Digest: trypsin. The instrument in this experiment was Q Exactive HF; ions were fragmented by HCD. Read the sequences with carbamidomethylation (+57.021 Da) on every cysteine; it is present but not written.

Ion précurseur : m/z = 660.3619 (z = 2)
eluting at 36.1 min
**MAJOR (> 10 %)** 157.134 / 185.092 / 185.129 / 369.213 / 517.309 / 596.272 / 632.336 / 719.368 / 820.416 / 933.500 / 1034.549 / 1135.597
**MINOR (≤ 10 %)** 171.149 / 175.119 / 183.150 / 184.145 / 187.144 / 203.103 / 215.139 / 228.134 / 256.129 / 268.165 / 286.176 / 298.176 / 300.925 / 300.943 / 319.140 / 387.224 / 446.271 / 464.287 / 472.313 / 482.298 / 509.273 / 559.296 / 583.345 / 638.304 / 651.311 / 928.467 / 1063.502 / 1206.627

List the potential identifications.
LATTLTSDASALR (secure, 99%)

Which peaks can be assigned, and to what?
a2 at 157.134 | y1 at 175.119 | int. TT-H2O at 185.092 | b2 at 185.129 | int. TL-CO at 187.144 | int. TT at 203.103 | int. TL at 215.139 | b3-H2O at 268.165 | b3 at 286.176 | b4-H2O at 369.213 | b4 at 387.224 | y4 at 446.271 | b5-H2O at 482.298 | y5 at 517.309 | y11-H2O²⁺ at 559.296 | b6-H2O at 583.345 | y6 at 632.336 | y7 at 719.368 | y8 at 820.416 | y9 at 933.500 | y10 at 1034.549 | y11 at 1135.597 | y12 at 1206.627

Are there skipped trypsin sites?
No.

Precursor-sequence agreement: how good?
The m/z calculates to 660.3619, so the error is 0.0 ppm.

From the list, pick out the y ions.
y1, y4, y5, y6, y7, y8, y9, y10, y11 and y12.